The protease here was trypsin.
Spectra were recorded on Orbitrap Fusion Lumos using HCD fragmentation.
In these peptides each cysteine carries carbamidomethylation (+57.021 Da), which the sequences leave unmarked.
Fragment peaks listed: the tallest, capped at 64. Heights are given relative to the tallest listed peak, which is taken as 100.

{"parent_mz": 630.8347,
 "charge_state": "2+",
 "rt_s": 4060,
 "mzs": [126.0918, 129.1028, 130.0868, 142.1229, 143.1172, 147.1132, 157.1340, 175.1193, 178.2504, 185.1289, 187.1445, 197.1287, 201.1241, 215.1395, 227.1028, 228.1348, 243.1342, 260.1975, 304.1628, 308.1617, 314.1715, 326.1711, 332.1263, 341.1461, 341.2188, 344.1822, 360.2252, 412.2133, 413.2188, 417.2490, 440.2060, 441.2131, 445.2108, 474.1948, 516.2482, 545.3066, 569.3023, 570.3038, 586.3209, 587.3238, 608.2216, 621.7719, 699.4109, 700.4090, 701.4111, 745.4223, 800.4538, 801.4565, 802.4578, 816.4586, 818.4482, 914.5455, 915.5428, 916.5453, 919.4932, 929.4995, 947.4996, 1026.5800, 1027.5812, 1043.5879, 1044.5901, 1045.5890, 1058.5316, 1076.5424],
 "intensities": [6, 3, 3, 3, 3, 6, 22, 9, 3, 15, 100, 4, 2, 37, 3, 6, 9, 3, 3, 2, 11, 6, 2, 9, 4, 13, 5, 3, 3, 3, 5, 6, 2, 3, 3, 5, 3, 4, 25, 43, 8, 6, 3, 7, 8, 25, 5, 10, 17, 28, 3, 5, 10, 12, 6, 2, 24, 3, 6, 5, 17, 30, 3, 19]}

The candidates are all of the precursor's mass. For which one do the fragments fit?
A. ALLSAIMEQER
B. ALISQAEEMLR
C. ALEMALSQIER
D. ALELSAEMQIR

C, that is, ALEMALSQIER. Matched b and y fragment ions: 5 for A, 3 for B, 12 for C and 5 for D.

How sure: confident, 99%
Ions assigned: 816.4586 is y7 | 745.4223 is y6 | 947.4996 is y8 | 157.1340 is a2 | 1076.5424 is y9 | 185.1289 is b2 | 314.1715 is b3 | 175.1193 is y1 | 545.3066 is y4 | 417.2490 is y3 | 516.2482 is b5 | 1058.5316 is y9-H2O | 304.1628 is y2 | 445.2108 is b4 | 308.1617 is y5-NH3^2 | 332.1263 is internal EMA